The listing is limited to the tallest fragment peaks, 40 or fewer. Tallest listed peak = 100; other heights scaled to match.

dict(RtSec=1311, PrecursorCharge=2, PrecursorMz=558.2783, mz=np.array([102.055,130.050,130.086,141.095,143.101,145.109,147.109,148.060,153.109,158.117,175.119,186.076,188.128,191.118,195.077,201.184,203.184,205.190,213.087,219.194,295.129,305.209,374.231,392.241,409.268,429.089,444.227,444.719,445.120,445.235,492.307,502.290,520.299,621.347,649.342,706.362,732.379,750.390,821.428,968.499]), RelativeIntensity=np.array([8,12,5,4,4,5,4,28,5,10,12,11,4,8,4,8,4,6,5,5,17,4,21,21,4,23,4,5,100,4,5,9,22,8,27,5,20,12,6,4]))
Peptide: (+304.21)-SQETAFE 99%
Elemental formula: C41[13C]7H74N11[15N]O18; Precursor error: -2.6 ppm; Intensity explained: 43%; Cleavages seen: 6 of 6; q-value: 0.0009; Protein: Ubiquitin-conjugating enzyme E2 G1 (Ube2g1, P62255)
Ion assignments: y1 = 148.060, y2 = 295.129, b1 = 392.241, b2 = 520.299, b3 = 649.342, b4 = 750.390, b5 = 821.428, b6 = 968.499, y1-H2O = 130.050, b2-H2O = 502.290, b4-H2O = 732.379, a2 = 492.307, a3 = 621.347, immonium E = 102.055, cleaved tag = 305.209

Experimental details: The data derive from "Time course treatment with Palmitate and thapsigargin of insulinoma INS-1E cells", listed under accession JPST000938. The sample was obtained from Rattus rattus. Experimental condition: material: INS-1E insulinoma cells; strain: INS-1E. Digestion of the proteins employed trypsin. Instrument: LTQ Orbitrap Velos (fragmentation by HCD).